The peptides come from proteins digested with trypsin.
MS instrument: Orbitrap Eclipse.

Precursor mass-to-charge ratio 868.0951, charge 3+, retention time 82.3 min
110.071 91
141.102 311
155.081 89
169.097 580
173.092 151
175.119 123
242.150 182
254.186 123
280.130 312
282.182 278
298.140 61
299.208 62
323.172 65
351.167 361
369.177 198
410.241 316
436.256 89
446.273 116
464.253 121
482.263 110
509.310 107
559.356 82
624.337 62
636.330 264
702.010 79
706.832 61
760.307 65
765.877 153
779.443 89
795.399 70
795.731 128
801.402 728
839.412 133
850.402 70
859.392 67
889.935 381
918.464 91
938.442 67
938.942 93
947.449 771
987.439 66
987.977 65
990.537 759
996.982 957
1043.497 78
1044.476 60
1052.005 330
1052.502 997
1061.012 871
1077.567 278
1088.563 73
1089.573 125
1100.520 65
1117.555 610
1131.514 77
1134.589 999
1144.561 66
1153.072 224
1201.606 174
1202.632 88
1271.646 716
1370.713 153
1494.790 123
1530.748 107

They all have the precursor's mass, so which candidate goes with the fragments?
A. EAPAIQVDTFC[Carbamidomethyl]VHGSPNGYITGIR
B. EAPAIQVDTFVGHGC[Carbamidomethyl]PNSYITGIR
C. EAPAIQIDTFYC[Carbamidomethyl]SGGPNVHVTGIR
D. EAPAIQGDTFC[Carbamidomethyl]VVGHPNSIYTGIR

Option A, EAPAIQVDTFC[Carbamidomethyl]VHGSPNGYITGIR.

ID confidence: confident, 99%
Peaks accounted for: 110.071: imm H | 141.102: int(AP-CO) | 169.097: int(AP) | 173.092: a2 | 175.119: y1 | 242.150: int(IQ) | 280.130: b3-H2O | 282.182: int(PAI) | 298.140: b3 | 351.167: b4-H2O | 369.177: b4 | 410.241: int(PAIQ) | 446.273: y4 | 464.253: b5-H2O | 482.263: b5 | 509.310: int(PAIQV) | 559.356: y5 | 624.337: int(PAIQVD) | 636.330: y12²⁺ | 765.877: y14²⁺ | 779.443: y7 | 801.402: y22³⁺ | 839.412: y15²⁺ | 889.935: y16²⁺ | 938.442: y17-H2O²⁺ | 938.942: y17-NH3²⁺ | 947.449: y17²⁺ | 987.977: y18-H2O²⁺ | 990.537: y9 | 996.982: y18²⁺ | 1052.005: y19-H2O²⁺ | 1052.502: y19-NH3²⁺ | 1061.012: y19²⁺ | 1077.567: y10 | 1117.555: y20²⁺ | 1134.589: y11 | 1144.561: y21-NH3²⁺ | 1153.072: y21²⁺ | 1201.606: y22²⁺ | 1271.646: y12 | 1370.713: y13 | 1530.748: y14